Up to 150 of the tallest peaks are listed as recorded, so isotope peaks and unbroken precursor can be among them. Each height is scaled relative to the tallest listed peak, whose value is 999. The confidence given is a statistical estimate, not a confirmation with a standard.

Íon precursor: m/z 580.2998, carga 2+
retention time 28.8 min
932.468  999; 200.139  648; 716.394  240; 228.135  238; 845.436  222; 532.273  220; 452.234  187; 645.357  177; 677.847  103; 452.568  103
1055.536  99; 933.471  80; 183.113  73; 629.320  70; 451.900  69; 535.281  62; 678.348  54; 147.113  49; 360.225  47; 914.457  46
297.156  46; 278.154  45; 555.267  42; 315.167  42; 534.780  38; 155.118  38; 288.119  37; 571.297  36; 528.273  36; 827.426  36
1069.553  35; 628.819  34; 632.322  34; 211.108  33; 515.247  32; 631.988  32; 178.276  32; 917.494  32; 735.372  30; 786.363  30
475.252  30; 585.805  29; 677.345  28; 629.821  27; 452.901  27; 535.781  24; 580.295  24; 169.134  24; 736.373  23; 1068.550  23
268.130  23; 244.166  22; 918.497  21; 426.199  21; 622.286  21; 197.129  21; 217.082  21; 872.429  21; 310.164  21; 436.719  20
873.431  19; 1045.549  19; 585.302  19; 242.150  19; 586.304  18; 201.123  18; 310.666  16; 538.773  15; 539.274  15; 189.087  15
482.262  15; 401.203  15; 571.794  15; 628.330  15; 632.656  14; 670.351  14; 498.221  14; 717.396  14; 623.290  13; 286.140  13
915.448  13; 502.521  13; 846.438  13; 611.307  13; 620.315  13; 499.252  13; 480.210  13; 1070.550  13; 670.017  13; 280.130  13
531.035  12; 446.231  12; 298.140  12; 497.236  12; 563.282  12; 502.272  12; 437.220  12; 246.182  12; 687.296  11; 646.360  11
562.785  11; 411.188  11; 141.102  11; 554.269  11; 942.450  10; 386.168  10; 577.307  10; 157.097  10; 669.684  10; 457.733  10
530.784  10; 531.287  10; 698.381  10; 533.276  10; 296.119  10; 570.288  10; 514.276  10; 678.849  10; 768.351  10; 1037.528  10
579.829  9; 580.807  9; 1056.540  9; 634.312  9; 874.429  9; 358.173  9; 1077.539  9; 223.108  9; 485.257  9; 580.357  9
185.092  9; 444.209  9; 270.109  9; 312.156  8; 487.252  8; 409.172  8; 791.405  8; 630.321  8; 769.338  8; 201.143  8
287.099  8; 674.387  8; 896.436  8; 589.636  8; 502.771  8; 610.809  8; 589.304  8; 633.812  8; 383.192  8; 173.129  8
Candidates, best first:
1) NLSEALGDNVK, high, 99%
PTMs: none | Formula: C48H82N14O19 | Mass error: -2.6 ppm | Matched intensity: 62% | Precursor neutral mass: 1158.585 Da | Residues whose order the peaks leave open: none
Interpreted peaks:
147.113	y1
173.129	internal LS-CO
183.113	internal LS-H2O
189.087	internal SE-CO
200.139	a2
201.123	internal LS
201.143	a2 iso1
211.108	b2-NH3
217.082	internal SE
228.135	b2
242.150	internal ALG
246.182	y2
270.109	internal SEA-H2O
286.140	internal LGD
287.099	internal GDN
288.119	internal SEA
297.156	b3-H2O
298.140	b3-NH3
315.167	b3
360.225	y3
386.168	internal GDNV
401.203	internal LSEA
426.199	b4-H2O
444.209	b4
457.733	y9-H2O++
475.252	y4
487.252	a5
497.236	b5-H2O
498.221	b5-NH3
514.276	y10-H2O++
515.247	b5
532.273	y5
533.276	y5 iso1
571.297	precursor-H2O++
571.794	precursor-H2O++ iso1
611.307	b6-NH3
628.330	b6
645.357	y6
646.360	y6 iso1
698.381	y7-H2O
716.394	y7
717.396	y7 iso1
827.426	y8-H2O
845.436	y8
846.438	y8 iso1
914.457	y9-H2O
915.448	y9-NH3
932.468	y9
933.471	y9 iso1
1045.549	y10

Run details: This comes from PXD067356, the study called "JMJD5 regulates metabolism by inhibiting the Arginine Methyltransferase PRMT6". Species listed for the study: Homo sapiens and Mus musculus. The sample: genotype: JMJD5 catalytically dead mutant. Peptides were produced with trypsin as the protease. Precursors were fragmented using HCD; instrument: Orbitrap Fusion Lumos.